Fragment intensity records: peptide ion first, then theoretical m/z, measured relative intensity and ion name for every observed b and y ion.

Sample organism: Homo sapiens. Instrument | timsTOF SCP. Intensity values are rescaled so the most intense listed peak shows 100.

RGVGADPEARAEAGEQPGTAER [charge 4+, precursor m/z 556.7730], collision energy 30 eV
304.162	28	y2
313.198	26	b3
315.664	31	y6(2+)
327.172	25	b7(2+)
370.220	16	b4
375.199	22	y3
441.257	31	b5
476.246	20	y4
533.268	54	y5
556.284	72	b6
605.302	50	b12(2+)
630.321	88	y6
640.821	10	b13(2+)
653.337	10	b7
669.331	100	b14(2+)
733.853	70	b15(2+)
758.379	9	y7
782.379	11	b8
797.882	32	b16(2+)
834.900	29	y16(2+)

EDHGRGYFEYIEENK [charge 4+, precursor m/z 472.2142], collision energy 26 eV
261.156	78	y2
316.666	100	y5(2+)
398.198	47	y6(2+)
481.709	76	b8(2+)
519.241	65	y4
546.231	63	b9(2+)
795.388	50	y6

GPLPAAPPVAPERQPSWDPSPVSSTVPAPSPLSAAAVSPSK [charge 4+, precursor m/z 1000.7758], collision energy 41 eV
418.230	61	y4
507.293	32	b6
514.293	43	y11(2+)
606.335	82	y13(2+)
627.354	100	b13(2+)
690.380	79	y15(2+)
691.383	54	b14(2+)
730.409	7	y8
800.466	24	b9
877.470	80	y19(2+)
933.979	45	b18(2+)
1026.021	80	b20(2+)
1027.578	45	y11
1167.598	37	b23(2+)
1211.663	25	y13
1379.753	7	y15
1381.759	27	b14

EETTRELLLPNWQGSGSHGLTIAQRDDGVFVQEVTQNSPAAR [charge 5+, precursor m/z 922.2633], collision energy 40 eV
414.246	76	y4
422.717	100	y8(2+)
501.278	31	y5
600.802	56	y11(2+)
615.321	53	y6
743.379	52	y7
834.423	29	b14(2+)
844.427	50	y8
916.942	6	y17(2+)
1072.538	55	y10

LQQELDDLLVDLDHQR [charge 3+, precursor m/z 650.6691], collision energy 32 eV
242.150	41	b2
303.178	38	y2
370.208	34	b3
440.236	47	y3
441.725	100	y7(2+)
498.267	54	y8(2+)
499.251	24	b4
554.809	51	y9(2+)
555.263	46	y4
612.323	41	y10(2+)
668.347	53	y5
669.836	49	y11(2+)
726.378	63	y12(2+)
727.362	41	b6
783.374	60	y6
790.899	32	y13(2+)
842.389	40	b7
854.929	73	y14(2+)
882.443	45	y7
918.958	33	y15(2+)
995.527	28	y8
1068.557	20	b9
1108.611	39	y9
1223.638	25	y10

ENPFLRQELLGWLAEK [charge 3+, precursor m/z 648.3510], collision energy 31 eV
244.093	55	b2
276.155	54	y2
341.146	66	b3
460.277	54	y4
488.214	52	b4
507.754	65	b8(2+)
601.298	32	b5
646.356	41	y5
671.878	54	y11(2+)
703.377	72	y6
728.420	69	y12(2+)
816.461	65	y7
850.480	100	y14(2+)
929.545	32	y8
1014.500	40	b8

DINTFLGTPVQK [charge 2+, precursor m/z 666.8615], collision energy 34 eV
229.118	47	b2
275.171	24	y2
343.161	58	b3
374.240	14	y3
444.209	96	b4
471.293	42	y4
572.340	27	y5
591.277	14	b5
629.362	100	y6
704.361	18	b6
742.446	56	y7
761.383	5	b7
862.430	19	b8
889.514	35	y8
990.562	15	y9
1104.605	15	y10

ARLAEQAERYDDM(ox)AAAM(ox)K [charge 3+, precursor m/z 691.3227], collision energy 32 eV
228.146	48	b2
294.148	28	y2
507.260	49	y5
513.278	67	b9(2+)
541.309	60	b5
594.810	100	b10(2+)
652.323	69	b11(2+)
654.295	56	y6
709.837	38	b12(2+)
766.329	71	y13(2+)
769.322	41	y7
783.354	56	b13(2+)
854.391	97	b15(2+)
869.448	47	b8
889.910	64	b16(2+)
922.911	60	y16(2+)
963.428	58	b17(2+)

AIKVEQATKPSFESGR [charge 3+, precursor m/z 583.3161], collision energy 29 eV
319.172	28	y3
390.188	43	y7(2+)
412.292	65	b4
421.243	38	b8(2+)
448.215	41	y4
454.235	35	y8(2+)
485.290	26	b9(2+)
504.759	34	y9(2+)
533.816	41	b10(2+)
540.278	47	y10(2+)
541.334	64	b5
577.332	36	b11(2+)
595.283	21	y5
604.307	57	y11(2+)
668.828	59	y12(2+)
669.393	20	b6
682.315	21	y6
718.362	100	y13(2+)
740.430	30	b7
779.368	89	y7
782.410	91	y14(2+)
787.415	29	b15(2+)
838.952	49	y15(2+)
841.478	34	b8
907.463	21	y8
969.573	27	b9
1008.511	27	y9
1079.548	31	y10

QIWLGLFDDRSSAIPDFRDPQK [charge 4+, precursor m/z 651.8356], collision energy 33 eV
372.224	84	y3
395.714	50	y6(2+)
501.754	73	y8(2+)
541.313	16	b4
558.296	64	y9(2+)
745.375	81	b13(2+)
790.421	100	y6
1002.500	60	y8
1032.511	49	y18(2+)

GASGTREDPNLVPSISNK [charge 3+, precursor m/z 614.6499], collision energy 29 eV
261.156	10	y2
323.182	31	y6(2+)
348.188	15	y3
372.716	11	y7(2+)
436.199	11	b9(2+)
461.272	14	y4
493.220	28	b10(2+)
530.268	5	b6
534.806	9	y10(2+)
548.304	14	y5
549.762	31	b11(2+)
599.297	15	b12(2+)
645.357	100	y6
647.823	7	b13(2+)
659.311	5	b7
744.425	13	y7
774.338	8	b8
785.415	2	y14(2+)
813.926	7	y15(2+)
857.442	8	y16(2+)
857.509	13	y8
871.390	6	b9
971.552	6	y9
985.433	5	b10
1098.517	6	b11
1197.586	11	b12

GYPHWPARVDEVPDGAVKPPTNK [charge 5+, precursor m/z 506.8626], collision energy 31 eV
261.156	83	y2
362.203	100	y3
456.269	91	y9(2+)
459.256	86	y4
556.309	95	y5
562.309	96	y11(2+)
684.404	72	y6
783.472	71	y7
911.531	25	y9